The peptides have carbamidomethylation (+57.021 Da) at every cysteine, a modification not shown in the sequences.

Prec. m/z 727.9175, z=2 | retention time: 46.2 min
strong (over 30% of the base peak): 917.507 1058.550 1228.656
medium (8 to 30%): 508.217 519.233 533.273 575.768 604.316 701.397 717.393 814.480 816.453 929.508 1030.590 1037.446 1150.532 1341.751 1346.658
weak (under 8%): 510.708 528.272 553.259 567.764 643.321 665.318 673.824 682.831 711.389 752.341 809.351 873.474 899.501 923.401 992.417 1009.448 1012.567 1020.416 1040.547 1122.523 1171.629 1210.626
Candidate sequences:
1. ILGIEDLVNEIAR (confidence 99%)
Molecular formula: C64H111N17O21
Monoisotopic mass: 1453.8140 Da
Precursor mass error: +4.4 ppm
Intensity explained: 48%
Cleavages seen: 7 of 12
Neutral mass: 1453.820 Da
Order not fixed by the main ion series: V8-R13
Peak labels: y6 (701.40), y7 (814.48), y8 (929.51), y9-H2O (1040.55), y9 (1058.55), y10 (1171.63), y11 (1228.66), y12 (1341.75)

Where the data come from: Origin (species): Arabidopsis thaliana. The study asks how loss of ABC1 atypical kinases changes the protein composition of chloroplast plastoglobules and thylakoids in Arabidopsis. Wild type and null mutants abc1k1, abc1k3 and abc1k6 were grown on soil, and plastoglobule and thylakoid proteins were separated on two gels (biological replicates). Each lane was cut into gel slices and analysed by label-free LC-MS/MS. Cleavage enzyme: trypsin. Data acquired on Q Exactive.